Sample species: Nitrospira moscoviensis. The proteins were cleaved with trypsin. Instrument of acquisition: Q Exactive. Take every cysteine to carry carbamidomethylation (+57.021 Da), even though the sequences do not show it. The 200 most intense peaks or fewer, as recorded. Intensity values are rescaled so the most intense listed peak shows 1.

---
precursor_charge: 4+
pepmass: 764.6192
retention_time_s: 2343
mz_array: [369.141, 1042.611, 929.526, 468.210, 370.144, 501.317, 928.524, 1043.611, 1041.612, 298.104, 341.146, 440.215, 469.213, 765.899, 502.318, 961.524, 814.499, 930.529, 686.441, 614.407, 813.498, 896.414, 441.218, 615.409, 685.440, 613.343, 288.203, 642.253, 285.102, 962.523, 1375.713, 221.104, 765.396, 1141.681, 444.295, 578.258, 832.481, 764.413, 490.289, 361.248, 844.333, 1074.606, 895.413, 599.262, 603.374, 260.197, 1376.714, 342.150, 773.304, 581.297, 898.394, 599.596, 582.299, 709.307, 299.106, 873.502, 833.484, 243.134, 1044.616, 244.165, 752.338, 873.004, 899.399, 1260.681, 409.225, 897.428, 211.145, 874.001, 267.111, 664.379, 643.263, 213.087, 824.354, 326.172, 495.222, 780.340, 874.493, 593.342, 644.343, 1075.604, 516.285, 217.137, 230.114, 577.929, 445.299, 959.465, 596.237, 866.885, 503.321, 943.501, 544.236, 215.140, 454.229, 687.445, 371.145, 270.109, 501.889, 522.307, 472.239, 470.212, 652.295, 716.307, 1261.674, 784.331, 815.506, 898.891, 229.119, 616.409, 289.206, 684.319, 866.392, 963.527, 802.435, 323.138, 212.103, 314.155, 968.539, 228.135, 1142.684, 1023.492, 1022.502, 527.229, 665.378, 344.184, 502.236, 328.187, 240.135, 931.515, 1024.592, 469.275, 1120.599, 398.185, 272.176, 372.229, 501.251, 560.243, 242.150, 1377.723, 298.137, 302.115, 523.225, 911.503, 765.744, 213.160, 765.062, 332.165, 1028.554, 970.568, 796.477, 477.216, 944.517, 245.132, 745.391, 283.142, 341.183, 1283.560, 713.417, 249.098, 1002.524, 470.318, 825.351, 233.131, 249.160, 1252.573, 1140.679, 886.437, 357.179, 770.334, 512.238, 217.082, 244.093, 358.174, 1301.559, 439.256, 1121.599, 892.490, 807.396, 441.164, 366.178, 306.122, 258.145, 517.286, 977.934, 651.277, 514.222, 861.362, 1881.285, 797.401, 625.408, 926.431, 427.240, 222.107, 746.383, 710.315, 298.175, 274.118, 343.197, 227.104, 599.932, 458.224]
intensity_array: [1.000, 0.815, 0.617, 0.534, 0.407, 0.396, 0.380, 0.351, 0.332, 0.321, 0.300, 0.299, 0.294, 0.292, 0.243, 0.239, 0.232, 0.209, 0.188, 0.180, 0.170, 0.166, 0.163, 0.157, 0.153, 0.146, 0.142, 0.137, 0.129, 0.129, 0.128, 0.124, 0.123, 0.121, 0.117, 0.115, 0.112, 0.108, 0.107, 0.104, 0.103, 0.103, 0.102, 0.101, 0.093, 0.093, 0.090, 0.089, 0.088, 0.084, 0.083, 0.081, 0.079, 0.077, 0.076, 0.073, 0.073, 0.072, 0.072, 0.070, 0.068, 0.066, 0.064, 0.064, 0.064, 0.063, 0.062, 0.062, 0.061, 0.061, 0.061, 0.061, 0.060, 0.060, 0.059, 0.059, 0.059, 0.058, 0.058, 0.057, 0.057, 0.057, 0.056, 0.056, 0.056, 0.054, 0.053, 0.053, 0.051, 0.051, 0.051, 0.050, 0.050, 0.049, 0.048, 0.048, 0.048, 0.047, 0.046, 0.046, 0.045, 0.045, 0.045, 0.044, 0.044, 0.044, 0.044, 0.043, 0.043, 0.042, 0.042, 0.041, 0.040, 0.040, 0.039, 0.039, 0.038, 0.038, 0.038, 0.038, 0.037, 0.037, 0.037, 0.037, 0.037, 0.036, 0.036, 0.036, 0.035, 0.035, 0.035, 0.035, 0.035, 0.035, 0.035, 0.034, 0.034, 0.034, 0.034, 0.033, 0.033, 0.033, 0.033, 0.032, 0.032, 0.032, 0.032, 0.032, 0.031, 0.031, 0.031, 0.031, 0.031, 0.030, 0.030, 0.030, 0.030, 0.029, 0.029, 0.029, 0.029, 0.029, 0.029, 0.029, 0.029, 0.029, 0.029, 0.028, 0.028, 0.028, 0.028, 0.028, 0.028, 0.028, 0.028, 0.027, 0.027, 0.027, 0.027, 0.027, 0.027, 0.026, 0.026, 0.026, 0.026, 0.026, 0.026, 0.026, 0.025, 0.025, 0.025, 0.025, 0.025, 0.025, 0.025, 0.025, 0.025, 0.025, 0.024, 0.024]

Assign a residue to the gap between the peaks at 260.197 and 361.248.
Gap 101.051: threonine (T), residue mass 101.048.

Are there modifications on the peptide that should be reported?
Yes, as follows: oxidation on M2.

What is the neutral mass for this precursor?
M = (m/z − 1.00728) × 4 = 3054.448 Da.

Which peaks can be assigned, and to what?
260.197 is y2 +IK | 361.248 is y3 +T | 490.289 is y4 +E | 603.374 is y5 +L | 832.481 is y7 +TQ | 961.524 is y8 +E | 1074.606 is y9 +I | 1260.681 is y10 +W | 1375.713 is y11 +D | 285.102 is b2 +HM[Oxidation] | 398.185 is b3 +L | 527.229 is b4 +E | 642.253 is b5 +D | 773.304 is b6 +M | 844.333 is b7 +A | 544.236 is b9²⁺ +KD | 1301.559 is b11 +VD | 651.277 is b11²⁺ | 784.331 is b13²⁺ +EH | 523.225 is b13³⁺ | 898.394 is b15²⁺ +ID | 599.262 is b15³⁺ | 713.417 is y6-H2O | 943.501 is y8-H2O | 221.104 is b2-CH4SO | 578.258 is b5-CH4SO | 780.340 is b7-CH4SO | 1283.560 is b11-H2O | 222.107 is b2-CH4SO iso1 | 599.596 is b15³⁺ iso1 | 599.932 is b15³⁺ iso2 | 833.484 is y7 iso1 | 898.891 is b15²⁺ iso1 | 899.399 is b15²⁺ iso2 | 962.523 is y8 iso1 | 963.527 is y8 iso2 | 1075.604 is y9 iso1 | 1261.674 is y10 iso1 | 1376.714 is y11 iso1 | 1377.723 is y11 iso2

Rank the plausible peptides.
HM[Oxidation]LEDMAKDVDEHIDWIETQLETIK, probability 99%

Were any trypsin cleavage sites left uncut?
Yes, 1: after K8.

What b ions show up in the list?
b2, b3, b4, b5, b6, b7, b9, b11, b13 and b15.